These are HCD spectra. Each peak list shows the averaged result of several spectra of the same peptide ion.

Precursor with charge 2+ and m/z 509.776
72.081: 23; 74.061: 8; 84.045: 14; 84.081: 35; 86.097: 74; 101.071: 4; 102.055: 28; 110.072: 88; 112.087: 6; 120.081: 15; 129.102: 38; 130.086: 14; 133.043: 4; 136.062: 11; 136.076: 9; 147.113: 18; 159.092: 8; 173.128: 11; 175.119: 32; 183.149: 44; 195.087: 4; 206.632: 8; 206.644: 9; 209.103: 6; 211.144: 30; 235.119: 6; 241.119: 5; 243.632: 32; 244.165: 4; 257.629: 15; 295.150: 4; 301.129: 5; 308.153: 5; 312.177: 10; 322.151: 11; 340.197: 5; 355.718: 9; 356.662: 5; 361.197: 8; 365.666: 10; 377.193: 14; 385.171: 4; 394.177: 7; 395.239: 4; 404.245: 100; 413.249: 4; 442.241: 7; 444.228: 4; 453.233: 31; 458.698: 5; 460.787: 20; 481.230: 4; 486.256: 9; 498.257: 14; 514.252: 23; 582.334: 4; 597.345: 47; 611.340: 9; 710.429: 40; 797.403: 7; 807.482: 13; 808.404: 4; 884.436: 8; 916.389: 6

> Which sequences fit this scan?
  LPLGS(ph)RPAK (prob. 0.99)

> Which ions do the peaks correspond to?
immonium K-NH3	84.08
immonium L/I	86.10
immonium R-NH3	112.09
y1-H2O	129.10
y1-NH3	130.09
y1	147.11
a2	183.15
b2	211.14
y7-H3PO4²⁺	355.72
y8-H3PO4²⁺	404.25
y8-H2O²⁺	444.23
y8²⁺	453.23
precursor-H3PO4²⁺	460.79
y6-H3PO4	597.35
y7-H3PO4	710.43
y8-H3PO4	807.48
y7	808.40

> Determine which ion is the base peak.
The peak at m/z 404.245 belongs to y8-H3PO4²⁺, i.e. the last 8 residues (PLGSRPAK), charge 2+ after loss of phosphoric acid.

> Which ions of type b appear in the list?
b2.

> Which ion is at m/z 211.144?
That's b2 at m/z 211.144, in other words the first 2 residues (LP), charge 1+.